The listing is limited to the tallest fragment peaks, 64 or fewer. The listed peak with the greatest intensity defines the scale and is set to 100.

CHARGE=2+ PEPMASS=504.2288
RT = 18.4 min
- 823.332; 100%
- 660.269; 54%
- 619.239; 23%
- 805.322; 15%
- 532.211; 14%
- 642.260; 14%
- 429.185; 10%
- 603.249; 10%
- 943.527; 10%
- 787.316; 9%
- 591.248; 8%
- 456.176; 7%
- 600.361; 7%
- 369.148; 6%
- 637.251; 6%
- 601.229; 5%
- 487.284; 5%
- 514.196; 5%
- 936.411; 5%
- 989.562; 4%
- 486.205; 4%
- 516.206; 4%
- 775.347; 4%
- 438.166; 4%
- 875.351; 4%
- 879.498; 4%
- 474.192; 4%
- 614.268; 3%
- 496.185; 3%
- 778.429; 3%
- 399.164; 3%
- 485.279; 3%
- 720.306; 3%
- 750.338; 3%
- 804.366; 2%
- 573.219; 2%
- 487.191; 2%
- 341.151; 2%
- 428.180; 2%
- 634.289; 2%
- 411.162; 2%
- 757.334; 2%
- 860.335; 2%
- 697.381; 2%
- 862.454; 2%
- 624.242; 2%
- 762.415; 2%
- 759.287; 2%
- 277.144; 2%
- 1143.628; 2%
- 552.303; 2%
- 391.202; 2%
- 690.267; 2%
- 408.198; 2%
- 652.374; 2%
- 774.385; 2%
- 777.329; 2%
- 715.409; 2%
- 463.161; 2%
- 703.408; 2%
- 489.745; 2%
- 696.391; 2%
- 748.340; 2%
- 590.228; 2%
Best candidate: AIYGSSHSW
Reliability: 0.99
Could also be: none in contention
Modifications: none
Chemical formula: C46H62N12O14
Theoretical neutral mass: 1006.4508 Da
Error: -7.7 ppm
Explained intensity: 51%
Bond coverage: 5 of 8
Measured neutral mass: 1006.443 Da
Order not fixed by the main ion series: H7-W9
Peak annotations: {"y_3": 429.185, "y_5": 603.249, "y_6": 660.269, "y_7": 823.332, "y_8": 936.411, "y_6-H2O": 642.260, "y_7-H2O": 805.322, "internal GSSH": 369.148, "internal SSHS": 399.164}
Likely co-fragmented peptide: KTSGIINKF, 2+, precursor 504.29. Ions: b_5 487.284, b_6 600.361, y_7 778.429, y_8 879.498

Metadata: Sampled organism(s): Homo sapiens. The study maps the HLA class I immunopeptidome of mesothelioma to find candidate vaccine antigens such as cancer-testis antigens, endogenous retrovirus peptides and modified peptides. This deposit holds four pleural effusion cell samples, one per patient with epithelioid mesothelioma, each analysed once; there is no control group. The peptides under study were measured in the absence of a protease digestion step. Instrument | Bruker Daltonics timsTOF series.